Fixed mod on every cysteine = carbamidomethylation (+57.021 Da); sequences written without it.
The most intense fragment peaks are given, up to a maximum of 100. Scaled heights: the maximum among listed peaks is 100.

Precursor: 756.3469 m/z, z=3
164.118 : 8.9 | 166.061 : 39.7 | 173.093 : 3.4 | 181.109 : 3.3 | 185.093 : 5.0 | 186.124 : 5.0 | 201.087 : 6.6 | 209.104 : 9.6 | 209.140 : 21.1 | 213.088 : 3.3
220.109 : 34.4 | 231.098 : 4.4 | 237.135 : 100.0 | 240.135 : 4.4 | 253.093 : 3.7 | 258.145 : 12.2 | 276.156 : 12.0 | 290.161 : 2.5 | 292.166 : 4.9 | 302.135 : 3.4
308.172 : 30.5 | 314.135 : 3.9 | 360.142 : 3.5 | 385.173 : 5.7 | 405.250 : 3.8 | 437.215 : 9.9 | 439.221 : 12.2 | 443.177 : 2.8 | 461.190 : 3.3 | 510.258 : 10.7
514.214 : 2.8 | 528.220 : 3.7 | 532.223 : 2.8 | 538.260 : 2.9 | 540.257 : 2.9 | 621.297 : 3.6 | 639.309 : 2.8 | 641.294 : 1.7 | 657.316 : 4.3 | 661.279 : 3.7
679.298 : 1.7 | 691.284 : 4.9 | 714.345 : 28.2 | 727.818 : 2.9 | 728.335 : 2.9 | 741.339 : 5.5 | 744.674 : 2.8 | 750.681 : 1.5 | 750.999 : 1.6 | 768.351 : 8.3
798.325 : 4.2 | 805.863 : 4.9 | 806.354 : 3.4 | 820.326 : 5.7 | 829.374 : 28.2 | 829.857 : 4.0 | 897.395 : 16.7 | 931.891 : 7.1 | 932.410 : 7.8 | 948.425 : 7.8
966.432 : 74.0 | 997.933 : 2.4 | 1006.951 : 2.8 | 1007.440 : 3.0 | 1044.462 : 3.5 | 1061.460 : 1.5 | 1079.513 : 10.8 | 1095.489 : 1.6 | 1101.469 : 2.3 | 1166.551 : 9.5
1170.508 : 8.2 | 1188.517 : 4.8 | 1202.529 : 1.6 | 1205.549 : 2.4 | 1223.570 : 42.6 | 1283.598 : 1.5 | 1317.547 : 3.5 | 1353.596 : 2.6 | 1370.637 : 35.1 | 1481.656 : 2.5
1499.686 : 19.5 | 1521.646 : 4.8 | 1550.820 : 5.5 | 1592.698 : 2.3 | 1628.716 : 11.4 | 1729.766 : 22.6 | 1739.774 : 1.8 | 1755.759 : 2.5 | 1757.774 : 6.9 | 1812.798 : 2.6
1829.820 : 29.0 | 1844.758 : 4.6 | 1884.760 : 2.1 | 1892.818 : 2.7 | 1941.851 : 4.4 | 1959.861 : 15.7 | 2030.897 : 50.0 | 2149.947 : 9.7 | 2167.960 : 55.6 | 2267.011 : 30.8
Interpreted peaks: 276.156 [y2], 439.221 [y3], 510.258 [y4], 657.316 [y5], 714.345 [y6], 829.374 [y7], 966.432 [y8], 1079.513 [y9], 540.257 [y9^2+], 1166.551 [y10], 1223.570 [y11], 1370.637 [y12], 1499.686 [y13], 1628.716 [y14], 1729.766 [y15], 1959.861 [y17], 2030.897 [y18], 2167.960 [y19], 237.135 [b2], 308.172 [b3], 437.215 [b4], 538.260 [b5], 639.309 [b6], 768.351 [b7], 897.395 [b8], 1044.462 [b9], 1188.517 [b11], 805.863 [b15^2+], 1757.774 [b16], 258.145 [y2-H2O], 948.425 [y8-H2O], 1205.549 [y11-H2O], 1353.596 [y12-NH3], 1481.656 [y13-H2O], 741.339 [y13-H2O^2+], 806.354 [y14-NH3^2+], 1812.798 [y16-H2O], 1941.851 [y17-H2O], 1006.951 [y18-H2O^2+], 1007.440 [y18-NH3^2+], 2149.947 [y19-H2O], 290.161 [b3-H2O], 621.297 [b6-H2O], 1170.508 [b11-H2O], 1283.598 [b12-H2O], 1592.698 [b15-H2O], 1739.774 [b16-H2O], 209.140 [a2], 2267.011 [precursor], 173.093 [int(AE-CO)], 181.109 [int(HA-CO)], 201.087 [int(AE)], 209.104 [int(HA)], 213.088 [int(ET-H2O)], 231.098 [int(ET)], 253.093 [int(HD)], 302.135 [int(AET)], 360.142 [int(TEE)], 461.190 [int(ETTE)]
Possible peptides:
1. VHAETTEEFGSIHDGFAYEK [0.99]
Modifications: none
Formula: C101H143N25O35
Calculated monoisotopic mass: 2266.0178 Da
Bond coverage: 18 of 19
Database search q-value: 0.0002
Order not shown by the fragments: E19-K20

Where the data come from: Sample source (organism): Verticillium dahliae JR2. Conditions of this sample: strain: JR2; material: mycelium; medium: simulated xylem medium; time: 2 days; extract: GFP pull-down eluate. Cleavage enzyme: trypsin. MS instrument: Q Exactive HF. These are deconvoluted peaks, so an ion of higher charge, the precursor included, can appear at its 1+ m/z.